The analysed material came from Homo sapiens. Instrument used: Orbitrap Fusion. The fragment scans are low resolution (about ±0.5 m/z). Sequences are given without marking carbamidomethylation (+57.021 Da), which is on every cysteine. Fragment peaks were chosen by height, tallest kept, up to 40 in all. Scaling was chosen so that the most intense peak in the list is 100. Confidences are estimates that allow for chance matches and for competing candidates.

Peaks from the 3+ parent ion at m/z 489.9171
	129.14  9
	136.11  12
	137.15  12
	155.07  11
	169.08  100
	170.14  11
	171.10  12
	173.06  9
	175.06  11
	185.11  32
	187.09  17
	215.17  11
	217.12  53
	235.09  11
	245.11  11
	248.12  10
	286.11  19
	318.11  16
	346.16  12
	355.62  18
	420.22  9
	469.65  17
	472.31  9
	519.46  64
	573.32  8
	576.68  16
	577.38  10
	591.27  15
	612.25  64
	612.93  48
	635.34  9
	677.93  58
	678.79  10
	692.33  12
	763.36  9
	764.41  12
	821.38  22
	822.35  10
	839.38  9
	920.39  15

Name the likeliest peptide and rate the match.
LMADVVEEETR(+10)R(+10), very strong

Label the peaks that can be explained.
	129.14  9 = ?
	136.11  12 = ?
	137.15  12 = ?
	155.07  11 = ?
	169.08  100 = ?
	170.14  11 = ?
	171.10  12 = ?
	173.06  9 = ?
	175.06  11 = ?
	185.11  32 = y1
	187.09  17 = ?
	215.17  11 = ?
	217.12  53 = a2
	235.09  11 = ?
	245.11  11 = b2
	248.12  10 = ?
	286.11  19 = ?
	318.11  16 = ?
	346.16  12 = ?
	355.62  18 = ?
	420.22  9 = y6++
	469.65  17 = y7++
	472.31  9 = ?
	519.46  64 = y8++
	573.32  8 = ?
	576.68  16 = y9++
	577.38  10 = ?
	591.27  15 = ?
	612.25  64 = y10++
	612.93  48 = ?
	635.34  9 = ?
	677.93  58 = y11++
	678.79  10 = ?
	692.33  12 = y5-H2O
	763.36  9 = ?
	764.41  12 = ?
	821.38  22 = ?
	822.35  10 = ?
	839.38  9 = y6
	920.39  15 = ?

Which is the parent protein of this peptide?
mRNA-decapping enzyme 1A (DCP1A, Q9NPI6), residues 121 to 132.

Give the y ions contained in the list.
y1, y6, y7, y8, y9, y10 and y11.

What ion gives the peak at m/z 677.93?
Peak at m/z 677.93, assigned y11++: the last 11 residues (MADVVEEETRR), charge 2+.

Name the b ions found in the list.
b2.